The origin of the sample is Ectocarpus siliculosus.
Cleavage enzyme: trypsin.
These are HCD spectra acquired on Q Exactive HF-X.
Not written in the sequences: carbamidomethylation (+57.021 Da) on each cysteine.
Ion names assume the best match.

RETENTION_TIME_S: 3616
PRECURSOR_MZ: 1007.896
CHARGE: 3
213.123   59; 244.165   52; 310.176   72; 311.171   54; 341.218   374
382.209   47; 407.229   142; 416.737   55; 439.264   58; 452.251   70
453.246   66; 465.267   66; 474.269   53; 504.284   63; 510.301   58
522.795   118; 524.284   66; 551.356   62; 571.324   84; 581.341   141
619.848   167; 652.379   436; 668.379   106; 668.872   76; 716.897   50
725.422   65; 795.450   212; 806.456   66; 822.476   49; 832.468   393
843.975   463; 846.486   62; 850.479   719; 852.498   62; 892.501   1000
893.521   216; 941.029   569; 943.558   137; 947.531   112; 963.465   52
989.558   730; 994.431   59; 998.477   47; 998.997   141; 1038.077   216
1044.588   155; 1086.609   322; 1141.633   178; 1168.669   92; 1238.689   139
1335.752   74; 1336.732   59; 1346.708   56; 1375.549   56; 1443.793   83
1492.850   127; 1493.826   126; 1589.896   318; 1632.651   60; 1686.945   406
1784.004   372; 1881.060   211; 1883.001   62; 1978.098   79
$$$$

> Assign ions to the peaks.
892.501 y(17)++, 989.558 y(19)++, 850.479 b(10)+, 941.029 y(18)++, 843.975 y(16)++, 652.379 b(8)+, 1686.945 y(16)+, 832.468 b(10)-H2O+, 341.218 y(3)+, 1784.004 y(17)+, 1086.609 y(21)++, 1589.896 y(15)+, 1038.077 y(20)++, 795.450 y(15)++, 1881.060 y(18)+, 1141.633 b(13)+, 619.848 b(14)++, 1044.588 b(12)+, 581.341 b(7)+, 1238.689 b(14)+, 1492.850 y(14)+, 522.795 b(12)++, 947.531 b(11)+, 668.379 b(15)++, 1168.669 y(11)+, 571.324 b(13)++, 1978.098 y(19)+, 1335.752 b(15)+, 453.246 int. PAAAAA, 465.267 b(11)-H2O++, 551.356 y(5)+, 510.301 b(6)+, 439.264 b(5)+, 416.737 b(10)-H2O++, 311.171 int. PAAA, 474.269 b(11)++, 244.165 y(2)+, 716.897 b(16)++, 382.209 int. PAAAA

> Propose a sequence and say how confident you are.
KPAAAAAAPTPPPPPPPPQVSQTTVTPLPPK (0.98)